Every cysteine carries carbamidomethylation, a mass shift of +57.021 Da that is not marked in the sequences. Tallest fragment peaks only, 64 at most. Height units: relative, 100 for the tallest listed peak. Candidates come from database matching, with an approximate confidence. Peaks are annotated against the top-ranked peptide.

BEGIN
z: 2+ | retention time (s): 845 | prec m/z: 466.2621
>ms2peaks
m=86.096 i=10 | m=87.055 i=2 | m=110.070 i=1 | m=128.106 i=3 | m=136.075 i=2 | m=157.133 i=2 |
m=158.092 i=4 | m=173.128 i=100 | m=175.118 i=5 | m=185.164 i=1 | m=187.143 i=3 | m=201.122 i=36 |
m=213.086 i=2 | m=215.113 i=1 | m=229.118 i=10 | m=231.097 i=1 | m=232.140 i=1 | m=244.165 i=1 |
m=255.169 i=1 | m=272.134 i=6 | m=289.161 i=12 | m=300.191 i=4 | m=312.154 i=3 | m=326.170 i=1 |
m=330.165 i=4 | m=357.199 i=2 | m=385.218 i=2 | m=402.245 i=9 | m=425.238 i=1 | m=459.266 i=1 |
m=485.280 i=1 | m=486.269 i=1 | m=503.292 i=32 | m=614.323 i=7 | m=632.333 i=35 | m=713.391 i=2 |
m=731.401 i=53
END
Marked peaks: {"175.118": "y1", "232.140": "y2", "289.161": "y3", "402.245": "y4", "503.292": "y5", "632.333": "y6", "731.401": "y7", "201.122": "b2", "300.191": "b3", "158.092": "y1-NH3", "215.113": "y2-NH3", "272.134": "y3-NH3", "385.218": "y4-NH3", "485.280": "y5-H2O", "486.269": "y5-NH3", "614.323": "y6-H2O", "713.391": "y7-H2O", "357.199": "y7-H2O++", "173.128": "a2", "213.086": "internal ET-H2O", "229.118": "internal VE", "231.097": "internal ET", "312.154": "internal VET-H2O", "330.165": "internal VET", "86.096": "imm(L/I)"}
Proposed peptide: SIVETIGGR, almost certain, 99%
Molecular formula: C39H70N12O14; Mass error: -4.1 ppm; Bonds covered: 7 of 8; Observed mass: 930.510 Da

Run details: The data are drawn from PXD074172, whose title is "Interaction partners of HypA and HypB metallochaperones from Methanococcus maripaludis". The origin of the sample is Methanococcus maripaludis. Sample conditions: material: Strep-Tactin affinity-purified protein complexes. Digest: trypsin. Spectra were acquired on Orbitrap Fusion Lumos.